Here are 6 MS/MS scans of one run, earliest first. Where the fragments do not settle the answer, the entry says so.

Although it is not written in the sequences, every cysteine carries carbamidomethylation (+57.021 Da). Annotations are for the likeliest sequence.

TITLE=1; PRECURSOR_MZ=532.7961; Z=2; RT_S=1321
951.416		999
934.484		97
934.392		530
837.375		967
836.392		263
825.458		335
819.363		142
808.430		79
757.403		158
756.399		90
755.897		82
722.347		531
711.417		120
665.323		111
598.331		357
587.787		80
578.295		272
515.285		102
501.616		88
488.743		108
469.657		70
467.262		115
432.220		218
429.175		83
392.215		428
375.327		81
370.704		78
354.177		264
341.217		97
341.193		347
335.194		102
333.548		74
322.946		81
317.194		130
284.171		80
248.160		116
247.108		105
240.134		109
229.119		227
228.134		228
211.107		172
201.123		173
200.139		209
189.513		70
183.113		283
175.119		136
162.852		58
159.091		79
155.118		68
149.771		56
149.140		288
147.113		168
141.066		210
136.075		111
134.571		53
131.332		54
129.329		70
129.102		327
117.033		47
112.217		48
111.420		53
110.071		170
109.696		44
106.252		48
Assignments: 147.11 is y1, 341.19 is y3, 598.33 is y6, 711.42 is y7, 825.46 is y8, 141.07 is b2, 240.13 is b3, 354.18 is b4, 467.26 is b5, 129.10 is y1-H2O, 808.43 is y8-NH3, 110.07 is imm(H)
Best candidate: (+26)-GGVNISAVHGK - 80%

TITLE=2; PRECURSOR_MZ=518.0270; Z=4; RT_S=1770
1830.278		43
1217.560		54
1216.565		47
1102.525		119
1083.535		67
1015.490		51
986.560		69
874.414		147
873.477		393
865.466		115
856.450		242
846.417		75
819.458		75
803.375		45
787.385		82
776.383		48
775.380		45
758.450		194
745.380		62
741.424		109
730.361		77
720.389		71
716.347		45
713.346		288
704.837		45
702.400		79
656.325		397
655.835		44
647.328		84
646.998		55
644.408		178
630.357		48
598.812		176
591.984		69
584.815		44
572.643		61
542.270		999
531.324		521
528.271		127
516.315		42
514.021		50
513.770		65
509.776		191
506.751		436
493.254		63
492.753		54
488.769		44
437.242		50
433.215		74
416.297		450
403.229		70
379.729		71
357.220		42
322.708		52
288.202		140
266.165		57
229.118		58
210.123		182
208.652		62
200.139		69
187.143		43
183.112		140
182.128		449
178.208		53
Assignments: 416.30 is y3, 208.65 is y3^2, 531.32 is y4, 266.17 is y4^2, 644.41 is y5, 322.71 is y5^2, 758.45 is y6, 379.73 is y6^2, 873.48 is y7, 437.24 is y7^2, 986.56 is y8, 572.64 is y16^3, 433.22 is b10^2, 506.75 is b11^2, 1083.54 is b12, 542.27 is b12^2, 598.81 is b13^2, 656.33 is b14^2, 713.35 is b15^2, 741.42 is y6-NH3, 856.45 is y7-NH3, 210.12 is b2-H2O, 704.84 is b15-NH3^2, 200.14 is a2, 513.77 is prec-NH3^4, 229.12 is ID internal, 514.02 is prec-NH3^4 M+1
Best candidate: QVS(-h2o)GGGGRPSFAIDNLDIRK - 20%; or QVSGGGGRPS(-h2o)FAIDNLDIRK - 20%

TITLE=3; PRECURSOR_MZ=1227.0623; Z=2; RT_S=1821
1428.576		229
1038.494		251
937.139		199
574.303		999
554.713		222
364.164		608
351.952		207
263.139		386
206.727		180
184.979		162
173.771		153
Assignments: 364.16 is y3, 574.30 is y5, 1038.49 is y9, 263.14 is b2
Best candidate: YVYETEN(deam)GKSSGVATYEPLGCK - 60%

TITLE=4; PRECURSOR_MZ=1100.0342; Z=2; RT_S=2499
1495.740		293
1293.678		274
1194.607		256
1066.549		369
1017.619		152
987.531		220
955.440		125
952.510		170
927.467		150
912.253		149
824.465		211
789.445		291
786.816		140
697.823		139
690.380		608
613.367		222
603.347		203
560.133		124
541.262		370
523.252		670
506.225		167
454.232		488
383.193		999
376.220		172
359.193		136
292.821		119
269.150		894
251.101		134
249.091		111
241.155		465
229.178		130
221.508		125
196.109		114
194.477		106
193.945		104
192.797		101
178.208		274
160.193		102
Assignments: 376.22 is y3, 603.35 is y5, 690.38 is y6, 789.45 is y7, 952.51 is y8, 1066.55 is y9, 1194.61 is y10, 1293.68 is y11, 1495.74 is y13, 269.15 is b2, 383.19 is b3, 454.23 is b4, 541.26 is b5, 359.19 is y3-NH3, 523.25 is b5-H2O, 241.16 is a2, 251.10 is SY internal
Best candidate: (+26)-IENASYSDVQNYVSNLQTK - 90%

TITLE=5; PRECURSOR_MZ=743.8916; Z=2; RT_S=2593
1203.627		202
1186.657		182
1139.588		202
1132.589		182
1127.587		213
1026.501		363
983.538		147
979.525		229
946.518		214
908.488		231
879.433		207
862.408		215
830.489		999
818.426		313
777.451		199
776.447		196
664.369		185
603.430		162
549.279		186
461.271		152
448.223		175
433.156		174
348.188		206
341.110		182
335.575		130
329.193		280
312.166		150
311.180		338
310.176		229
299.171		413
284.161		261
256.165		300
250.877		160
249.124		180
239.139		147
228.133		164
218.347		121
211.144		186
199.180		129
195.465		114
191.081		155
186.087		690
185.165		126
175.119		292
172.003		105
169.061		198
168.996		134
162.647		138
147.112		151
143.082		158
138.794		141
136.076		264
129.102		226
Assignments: 147.11 is y1, 348.19 is y3, 461.27 is y4, 818.43 is y7, 1132.59 is y10, 1203.63 is y11, 284.16 is b2, 1026.50 is b9, 1139.59 is b10, 129.10 is y1-H2O, 143.08 is a1, 256.17 is a2, 299.17 is LAN internal
Best candidate: (ac)-QLANSILDEINSK - 85%

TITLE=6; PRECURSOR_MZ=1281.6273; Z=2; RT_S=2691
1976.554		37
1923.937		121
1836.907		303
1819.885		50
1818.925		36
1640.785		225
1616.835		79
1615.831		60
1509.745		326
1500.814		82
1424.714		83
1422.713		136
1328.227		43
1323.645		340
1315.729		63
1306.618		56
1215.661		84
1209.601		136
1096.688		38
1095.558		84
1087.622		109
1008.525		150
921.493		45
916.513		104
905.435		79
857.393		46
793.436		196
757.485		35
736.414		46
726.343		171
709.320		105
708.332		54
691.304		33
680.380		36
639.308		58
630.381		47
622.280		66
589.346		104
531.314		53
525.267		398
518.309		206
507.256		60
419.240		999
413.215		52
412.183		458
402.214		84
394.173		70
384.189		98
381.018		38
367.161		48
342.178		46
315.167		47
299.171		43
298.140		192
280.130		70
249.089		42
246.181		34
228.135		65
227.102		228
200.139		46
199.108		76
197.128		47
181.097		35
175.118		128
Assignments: 175.12 is y1, 419.24 is y3, 518.31 is y4, 589.35 is y5, 736.41 is y6, 793.44 is y7, 921.49 is y8, 1008.53 is y9, 1095.56 is y10, 1209.60 is y11, 1323.65 is y12, 1422.71 is y13, 1509.75 is y14, 1640.79 is y15, 1836.91 is y17, 1923.94 is y18, 227.10 is b2, 298.14 is b3, 412.18 is b4, 525.27 is b5, 639.31 is b6, 726.34 is b7, 402.21 is y3-NH3, 1306.62 is y12-NH3, 1819.89 is y17-NH3, 280.13 is b3-H2O, 394.17 is b4-H2O, 507.26 is b5-H2O, 622.28 is b6-NH3, 708.33 is b7-H2O, 709.32 is b7-NH3, 905.44 is b9-NH3, 199.11 is a2, 384.19 is a4, 197.13 is PV internal, 200.14 is NL-CO internal, 228.14 is NL internal, 299.17 is ANL internal, 315.17 is LNS internal, 342.18 is NLN internal, 413.22 is ANLN internal
Best candidate: (+26)-EAANLNSPVMSVNNSSQGFAVPFR - 90%

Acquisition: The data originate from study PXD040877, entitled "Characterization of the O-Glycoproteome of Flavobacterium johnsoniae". Sample species: Flavobacterium johnsoniae UW101. Sample conditions: strain: UW101; extract: SDS-PAGE gel bands, trypsin digest. Digestion was done with trypsin. Instrument for these spectra: Orbitrap Fusion Lumos.